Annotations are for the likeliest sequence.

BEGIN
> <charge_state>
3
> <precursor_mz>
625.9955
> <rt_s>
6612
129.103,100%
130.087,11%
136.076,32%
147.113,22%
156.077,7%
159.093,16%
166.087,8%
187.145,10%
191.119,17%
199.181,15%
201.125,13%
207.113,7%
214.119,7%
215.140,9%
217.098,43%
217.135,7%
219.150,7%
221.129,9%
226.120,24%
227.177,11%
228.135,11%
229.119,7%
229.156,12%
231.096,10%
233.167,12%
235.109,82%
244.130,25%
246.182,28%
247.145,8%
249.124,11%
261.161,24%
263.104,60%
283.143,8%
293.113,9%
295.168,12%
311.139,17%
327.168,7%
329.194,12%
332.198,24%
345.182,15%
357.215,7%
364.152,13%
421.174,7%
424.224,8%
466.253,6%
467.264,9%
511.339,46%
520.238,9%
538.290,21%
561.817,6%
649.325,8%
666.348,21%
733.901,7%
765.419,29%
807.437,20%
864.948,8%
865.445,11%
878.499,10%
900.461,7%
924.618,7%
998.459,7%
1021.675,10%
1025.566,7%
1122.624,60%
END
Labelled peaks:
- y1, 147.113
- y2, 246.182
- y4, 538.290
- y5, 666.348
- y6, 765.419
- y7, 878.499
- y8, 1025.566
- y9, 1122.624
- y9 2+, 561.817
- y12 2+, 733.901
- y13 2+, 807.437
- y14 2+, 864.948
- b2, 263.104
- b8, 998.459
- y1-H2O, 129.103
- y1-NH3, 130.087
- y2-NH3, 229.156
- y3-H2O, 357.215
- y5-NH3, 649.325
- a2, 235.109
- internal EV-CO, 201.125
- internal FT-CO, 221.129
- internal VQ, 228.135
- internal EV, 229.119
- internal FI-CO, 233.167
- internal DK, 244.130
- internal FT, 249.124
- internal FI, 261.161
- internal YE, 293.113
- internal DFT, 364.152
- internal QYE, 421.174
- internal VQYE, 520.238
- immonium Y, 136.076
- y14 2+ isotope, 865.445
Likeliest peptide: FDFTDKPFIVQYEVK [0.99]
Bonds covered: 11 of 14; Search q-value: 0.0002; Protein match: Calnexin (NEMVEDRAFT_v1g80092, A7RFV3); Residues: 57-71; Organism: Nematostella vectensis; Precursor neutral mass: 1874.965 Da; Order not shown by the fragments: T4-K6, Y12-E13

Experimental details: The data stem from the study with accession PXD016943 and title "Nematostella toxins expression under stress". The biological source of the sample is Nematostella vectensis. Sample conditions: material: whole polyps (3 females pooled); strain: North Carolina population; treatment: control (20 °C, normal conditions). Peptides were produced with trypsin as the protease. The mass spectrometer used was Q Exactive, with HCD as the fragmentation method.